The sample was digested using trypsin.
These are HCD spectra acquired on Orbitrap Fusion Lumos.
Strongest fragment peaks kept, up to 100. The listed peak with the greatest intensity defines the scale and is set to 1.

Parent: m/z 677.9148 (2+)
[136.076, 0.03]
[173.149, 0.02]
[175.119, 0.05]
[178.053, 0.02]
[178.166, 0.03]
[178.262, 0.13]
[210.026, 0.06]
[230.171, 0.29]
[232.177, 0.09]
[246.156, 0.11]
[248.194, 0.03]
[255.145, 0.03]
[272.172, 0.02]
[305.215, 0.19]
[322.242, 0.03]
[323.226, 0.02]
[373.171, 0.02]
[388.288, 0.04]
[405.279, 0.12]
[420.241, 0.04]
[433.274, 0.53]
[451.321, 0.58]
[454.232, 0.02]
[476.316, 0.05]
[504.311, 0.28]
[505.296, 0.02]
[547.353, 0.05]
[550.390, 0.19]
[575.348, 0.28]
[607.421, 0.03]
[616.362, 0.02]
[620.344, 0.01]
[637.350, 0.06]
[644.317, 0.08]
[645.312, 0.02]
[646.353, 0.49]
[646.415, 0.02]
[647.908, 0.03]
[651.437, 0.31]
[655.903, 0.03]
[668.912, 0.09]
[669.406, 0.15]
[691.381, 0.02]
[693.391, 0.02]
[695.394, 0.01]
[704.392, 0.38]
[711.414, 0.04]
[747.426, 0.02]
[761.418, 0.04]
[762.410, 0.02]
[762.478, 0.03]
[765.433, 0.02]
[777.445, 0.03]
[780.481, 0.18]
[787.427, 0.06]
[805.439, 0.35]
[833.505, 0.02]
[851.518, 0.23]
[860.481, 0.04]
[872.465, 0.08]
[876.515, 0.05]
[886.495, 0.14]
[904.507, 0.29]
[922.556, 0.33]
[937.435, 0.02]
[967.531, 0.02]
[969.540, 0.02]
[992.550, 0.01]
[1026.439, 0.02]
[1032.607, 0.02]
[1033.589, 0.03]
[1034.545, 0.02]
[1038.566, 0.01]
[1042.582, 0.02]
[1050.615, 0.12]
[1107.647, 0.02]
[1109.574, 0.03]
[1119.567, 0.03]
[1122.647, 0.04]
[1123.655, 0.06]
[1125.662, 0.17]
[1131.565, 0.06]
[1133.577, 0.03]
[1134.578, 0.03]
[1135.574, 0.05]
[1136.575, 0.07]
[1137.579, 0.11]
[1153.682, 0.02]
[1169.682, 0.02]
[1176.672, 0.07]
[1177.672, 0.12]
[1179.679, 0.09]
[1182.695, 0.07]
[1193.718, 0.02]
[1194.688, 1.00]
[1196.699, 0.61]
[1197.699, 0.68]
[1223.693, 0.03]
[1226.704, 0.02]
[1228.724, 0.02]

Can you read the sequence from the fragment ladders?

Neutral mass 1353.815 Da (precursor m/z 677.9148, 2+).

y ladder, starting at 19.018 for water plus a proton, read from the C-terminus:
y1 451.321: +432.303 = K(+304.21)
y2 550.390: +99.069 = V
y3 651.437: +101.047 = T
y4 780.481: +129.044 = E
y5 851.518: +71.037 = A
y6 922.556: +71.038 = A
Gap between the last y ion and the whole peptide (MH+): 432.27 = Q with the terminal +304.21

We read the b series from the N-terminus, starting from a proton (1.007):
b1 433.274: +432.267 = Q with the terminal +304.21
b2 504.311: +71.037 = A
b3 575.348: +71.037 = A
b4 704.392: +129.044 = E
b5 805.439: +101.047 = T
b6 904.507: +99.068 = V
(MH+ - H2O) less the final b ion: 432.30 = K(+304.21)

For the matched peptide, [TMTpro]-QAAETVK[TMTpro], the calculated mass is 1353.811 Da.

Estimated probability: 0.99
Ions assigned:
y1	451.321
b1	433.274
b4	704.392
b5	805.439
y6	922.556
y3	651.437
b6	904.507
b2	504.311
b3	575.348
y5	851.518
intact tag	305.215
y2	550.390
y4	780.481
p-NH3(2+)	669.406
b6-H2O	886.495
a1	405.279
p-H2O(2+)	668.912
b5-H2O	787.427
a6	876.515
a3	547.353
a2	476.316
a5	777.445
y5-H2O	833.505
internal AAET	373.171